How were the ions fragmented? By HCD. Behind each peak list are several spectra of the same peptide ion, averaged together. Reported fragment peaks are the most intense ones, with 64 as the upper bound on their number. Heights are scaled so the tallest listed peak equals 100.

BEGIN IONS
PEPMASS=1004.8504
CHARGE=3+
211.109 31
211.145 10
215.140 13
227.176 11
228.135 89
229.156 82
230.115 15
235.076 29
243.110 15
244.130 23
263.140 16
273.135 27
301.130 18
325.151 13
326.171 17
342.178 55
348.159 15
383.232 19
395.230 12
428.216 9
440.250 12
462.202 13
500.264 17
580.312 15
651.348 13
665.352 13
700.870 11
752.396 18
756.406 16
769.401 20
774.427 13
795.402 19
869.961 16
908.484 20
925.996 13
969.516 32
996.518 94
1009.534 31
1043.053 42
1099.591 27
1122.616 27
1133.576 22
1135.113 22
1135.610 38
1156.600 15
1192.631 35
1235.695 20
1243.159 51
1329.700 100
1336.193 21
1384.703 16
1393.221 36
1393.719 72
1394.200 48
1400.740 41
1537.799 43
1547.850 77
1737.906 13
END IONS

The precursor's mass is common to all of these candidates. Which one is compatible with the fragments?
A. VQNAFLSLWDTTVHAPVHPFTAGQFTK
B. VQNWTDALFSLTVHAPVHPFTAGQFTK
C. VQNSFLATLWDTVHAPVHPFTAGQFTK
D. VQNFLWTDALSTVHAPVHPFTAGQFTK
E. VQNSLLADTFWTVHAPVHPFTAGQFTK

B, i.e. VQNWTDALFSLTVHAPVHPFTAGQFTK.

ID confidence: firm
Annotation:
b2-NH3 211.11
int(LT) 215.14
b2 228.14
int(TAG) 230.12
int(QN) 243.11
int(NW-CO) 273.14
int(NW) 301.13
b3-NH3 325.15
b3 342.18
y3 395.23
y5 580.31
y6 651.35
y12(2+) 665.35
y13(2+) 700.87
y7 752.40
y14(2+) 769.40
y17(2+) 926.00
y18(2+) 969.52
y9 996.52
y19(2+) 1043.05
y20(2+) 1099.59
y10 1133.58
y21(2+) 1135.11
y21(2+) M+1 1135.61
y22(2+) 1192.63
y23(2+) 1243.16
y12 1329.70
y24(2+) 1336.19
y25-NH3(2+) 1384.70
y25(2+) 1393.22
y25(2+) M+1 1393.72
y25(2+) M+2 1394.20
y13 1400.74
y14 1537.80
y16 1737.91